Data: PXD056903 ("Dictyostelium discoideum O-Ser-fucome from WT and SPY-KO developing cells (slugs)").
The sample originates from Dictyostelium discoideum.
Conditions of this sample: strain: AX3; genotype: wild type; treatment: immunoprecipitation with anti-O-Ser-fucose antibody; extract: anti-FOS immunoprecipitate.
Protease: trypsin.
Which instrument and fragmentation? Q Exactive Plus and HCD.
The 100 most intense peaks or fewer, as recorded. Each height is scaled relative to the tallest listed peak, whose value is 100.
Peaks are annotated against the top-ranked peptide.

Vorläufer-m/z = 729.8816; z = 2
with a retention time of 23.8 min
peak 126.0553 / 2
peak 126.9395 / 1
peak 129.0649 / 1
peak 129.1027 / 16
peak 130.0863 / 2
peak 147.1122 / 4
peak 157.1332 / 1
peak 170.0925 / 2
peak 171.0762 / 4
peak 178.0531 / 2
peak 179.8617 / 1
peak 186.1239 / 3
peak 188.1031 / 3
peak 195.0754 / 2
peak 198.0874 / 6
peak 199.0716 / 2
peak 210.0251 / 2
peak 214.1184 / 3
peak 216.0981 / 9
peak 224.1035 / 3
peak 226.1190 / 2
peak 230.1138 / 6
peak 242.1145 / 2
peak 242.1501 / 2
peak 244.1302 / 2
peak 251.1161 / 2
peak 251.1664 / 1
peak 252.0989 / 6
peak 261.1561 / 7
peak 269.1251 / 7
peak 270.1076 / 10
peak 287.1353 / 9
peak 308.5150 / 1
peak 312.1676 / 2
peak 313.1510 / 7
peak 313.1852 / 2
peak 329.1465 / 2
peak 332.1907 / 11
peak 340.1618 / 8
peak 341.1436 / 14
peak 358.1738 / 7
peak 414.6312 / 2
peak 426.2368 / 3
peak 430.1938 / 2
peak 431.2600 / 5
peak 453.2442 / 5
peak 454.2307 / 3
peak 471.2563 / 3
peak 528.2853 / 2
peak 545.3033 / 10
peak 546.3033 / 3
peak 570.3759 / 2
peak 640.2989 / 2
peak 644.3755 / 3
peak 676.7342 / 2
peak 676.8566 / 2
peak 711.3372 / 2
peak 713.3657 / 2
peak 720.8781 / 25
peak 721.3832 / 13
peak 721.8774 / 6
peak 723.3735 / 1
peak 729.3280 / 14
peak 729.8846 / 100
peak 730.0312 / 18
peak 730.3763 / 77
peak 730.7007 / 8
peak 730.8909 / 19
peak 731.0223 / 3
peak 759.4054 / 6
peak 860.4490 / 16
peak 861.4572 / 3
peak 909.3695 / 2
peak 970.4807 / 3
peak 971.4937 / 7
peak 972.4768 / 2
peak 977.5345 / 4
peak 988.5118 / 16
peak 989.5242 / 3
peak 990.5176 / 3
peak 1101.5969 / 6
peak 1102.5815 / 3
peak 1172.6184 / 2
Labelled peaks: 129.1027 -> y1-H2O, 130.0863 -> y1-NH3, 147.1122 -> y1, 186.1239 -> internal VN-CO, 188.1031 -> a2, 198.0874 -> b2-H2O, 199.0716 -> b2-NH3, 214.1184 -> internal VN, 216.0981 -> b2, 230.1138 -> internal QT, 242.1501 -> internal IQ, 244.1302 -> y2-NH3, 261.1561 -> y2, 269.1251 -> b3-H2O, 270.1076 -> b3-NH3, 287.1353 -> b3, 313.1852 -> internal AIQ, 329.1465 -> internal DVN, 332.1907 -> y3, 340.1618 -> b4-H2O, 341.1436 -> b4-NH3, 358.1738 -> b4, 430.1938 -> internal TDVN, 431.2600 -> y4, 453.2442 -> b5-H2O, 454.2307 -> b5-NH3, 471.2563 -> b5, 528.2853 -> y5-NH3, 545.3033 -> y5, 546.3033 -> y5 iso1, 644.3755 -> y6, 720.8781 -> p-H2O++, 721.3832 -> p-H2O++ iso1, 729.8846 -> p++, 759.4054 -> y7, 860.4490 -> y8, 861.4572 -> y8 iso1, 970.4807 -> y9-H2O, 971.4937 -> y9-NH3, 988.5118 -> y9, 1101.5969 -> y10, 1172.6184 -> y11
Proposed peptides:
1. QSAAIQTDVNVANK (near certain, 99%)
Modifications: none; Elemental formula: C60H103N19O23; Monoisotopic mass: 1457.7474 Da; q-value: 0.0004; Precursor neutral mass: 1457.749 Da; Order taken from the database: Q1-S2